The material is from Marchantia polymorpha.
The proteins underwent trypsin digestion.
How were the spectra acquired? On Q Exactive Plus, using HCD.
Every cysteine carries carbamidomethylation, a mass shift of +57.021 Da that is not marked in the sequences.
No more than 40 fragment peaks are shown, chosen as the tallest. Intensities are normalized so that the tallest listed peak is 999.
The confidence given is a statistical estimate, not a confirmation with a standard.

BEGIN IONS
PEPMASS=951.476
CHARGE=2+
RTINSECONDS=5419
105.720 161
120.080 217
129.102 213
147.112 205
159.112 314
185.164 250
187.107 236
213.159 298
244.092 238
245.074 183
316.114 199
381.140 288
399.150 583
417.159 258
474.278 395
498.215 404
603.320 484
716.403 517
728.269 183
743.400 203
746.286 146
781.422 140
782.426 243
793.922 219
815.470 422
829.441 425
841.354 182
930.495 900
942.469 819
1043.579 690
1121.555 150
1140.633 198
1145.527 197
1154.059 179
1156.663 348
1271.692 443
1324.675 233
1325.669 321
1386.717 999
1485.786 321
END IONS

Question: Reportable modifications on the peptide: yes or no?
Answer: Negative.

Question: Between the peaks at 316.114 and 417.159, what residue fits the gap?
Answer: The spacing comes out at 101.045. That corresponds to threonine (T), residue mass 101.048.

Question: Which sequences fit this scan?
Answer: EDATVDDLIDVIEGNRK - 0.99

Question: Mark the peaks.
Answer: 129.102: y1-H2O | 147.112: y1 | 185.164: int(VI-CO) | 213.159: int(VI) | 245.074: b2 | 316.114: b3 | 399.150: b4-H2O | 417.159: b4 | 474.278: y4 | 498.215: b5-H2O | 603.320: y5 | 716.403: y6 | 728.269: b7-H2O | 743.400: y13^2 | 746.286: b7 | 793.922: y14^2 | 815.470: y7 | 829.441: y15^2 | 841.354: b8-H2O | 930.495: y8 | 942.469: precursor-H2O^2 | 1043.579: y9 | 1156.663: y10 | 1271.692: y11 | 1386.717: y12 | 1485.786: y13

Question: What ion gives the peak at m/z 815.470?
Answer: The peak at m/z 815.470 comes from y7, that is, the last 7 residues (VIEGNRK), charge 1+.

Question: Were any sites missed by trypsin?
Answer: Yes, 1: after R16.

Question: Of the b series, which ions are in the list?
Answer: b2, b3, b4 and b7.